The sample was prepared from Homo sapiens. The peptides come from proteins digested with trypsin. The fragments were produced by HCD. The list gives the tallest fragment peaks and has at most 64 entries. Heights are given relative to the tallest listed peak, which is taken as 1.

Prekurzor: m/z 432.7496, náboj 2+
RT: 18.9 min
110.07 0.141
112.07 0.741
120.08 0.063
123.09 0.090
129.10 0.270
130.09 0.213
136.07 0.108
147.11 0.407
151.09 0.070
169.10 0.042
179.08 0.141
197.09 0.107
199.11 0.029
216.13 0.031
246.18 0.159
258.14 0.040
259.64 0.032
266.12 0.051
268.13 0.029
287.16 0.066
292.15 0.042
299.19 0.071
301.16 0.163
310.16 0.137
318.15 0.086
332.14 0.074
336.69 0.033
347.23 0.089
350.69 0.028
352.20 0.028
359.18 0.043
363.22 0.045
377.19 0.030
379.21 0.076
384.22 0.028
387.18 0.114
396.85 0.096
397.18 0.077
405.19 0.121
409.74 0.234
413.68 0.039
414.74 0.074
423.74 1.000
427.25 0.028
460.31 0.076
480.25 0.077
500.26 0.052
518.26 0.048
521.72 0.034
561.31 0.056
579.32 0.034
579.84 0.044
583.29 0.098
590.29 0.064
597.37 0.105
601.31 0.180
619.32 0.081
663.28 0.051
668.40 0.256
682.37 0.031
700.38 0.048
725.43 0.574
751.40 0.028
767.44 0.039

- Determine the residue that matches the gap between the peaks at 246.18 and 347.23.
  gap=101.05; residue=threonine (T); residue mass=101.05

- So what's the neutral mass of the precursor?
  Using (m/z − 1.00728) × 2, the mass is 863.485 Da.

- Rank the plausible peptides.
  {"(ac)-PGAHLTVK": "near certain, 99%"}

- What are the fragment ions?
  110.07 immonium H | 112.07 a1 | 129.10 y1-H2O | 130.09 y1-NH3 | 147.11 y1 | 169.10 a2 | 179.08 b2-H2O | 197.09 b2 | 246.18 y2 | 259.64 b5²⁺ | 266.12 internal GAH | 268.13 b3 | 299.19 y5²⁺ | 301.16 b6-H2O²⁺ | 310.16 b6²⁺ | 347.23 y3 | 350.69 b7-H2O²⁺ | 352.20 internal HLT | 377.19 a4 | 379.21 internal GAHL | 387.18 b4-H2O | 405.19 b4 | 423.74 p-H2O²⁺ | 460.31 y4 | 500.26 b5-H2O | 597.37 y5 | 601.31 b6-H2O | 619.32 b6 | 668.40 y6 | 700.38 b7-H2O | 725.43 y7